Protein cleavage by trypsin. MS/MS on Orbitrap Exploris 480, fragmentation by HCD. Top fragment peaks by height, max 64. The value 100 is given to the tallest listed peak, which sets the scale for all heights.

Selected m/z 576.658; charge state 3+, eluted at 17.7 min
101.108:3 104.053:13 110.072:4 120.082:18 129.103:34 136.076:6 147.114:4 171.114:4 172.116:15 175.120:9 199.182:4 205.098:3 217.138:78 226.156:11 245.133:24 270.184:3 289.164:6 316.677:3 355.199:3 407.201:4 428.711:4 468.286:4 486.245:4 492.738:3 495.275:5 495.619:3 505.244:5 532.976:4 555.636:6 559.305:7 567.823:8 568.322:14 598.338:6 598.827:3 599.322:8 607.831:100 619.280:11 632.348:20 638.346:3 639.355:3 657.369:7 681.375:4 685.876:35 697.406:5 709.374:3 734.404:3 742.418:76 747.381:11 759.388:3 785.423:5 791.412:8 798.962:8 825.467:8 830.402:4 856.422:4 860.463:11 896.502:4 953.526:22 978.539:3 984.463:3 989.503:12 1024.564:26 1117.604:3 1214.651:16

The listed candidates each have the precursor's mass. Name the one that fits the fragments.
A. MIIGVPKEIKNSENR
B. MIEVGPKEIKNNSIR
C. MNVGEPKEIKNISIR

Option A, MIIGVPKEIKNSENR. b and y ions matched to peaks: 16 for A, 4 for B and 2 for C.

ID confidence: confident, 99%
Marked peaks: 101.108 immonium K; 104.053 immonium M; 171.114 internal IG; 175.120 y1; 217.138 a2; 226.156 internal PK; 245.133 b2; 270.184 internal IGV; 289.164 y2; 355.199 internal PKE; 468.286 internal PKEI; 505.244 y4; 532.976 y14+++; 559.305 y9++; 598.827 y10-H2O++; 599.322 y10-NH3++; 607.831 y10++; 619.280 y5; 657.369 y11++; 685.876 y12++; 742.418 y13++; 747.381 y6; 798.962 y14++; 860.463 y7; 989.503 y8; 1117.604 y9; 1214.651 y10
Likely also present: KAGAQVLFYR (2+, m/z 576.83): 598.338 y4; 697.406 y5; 825.467 y6; 896.502 y7; 953.526 y8; 1024.564 y9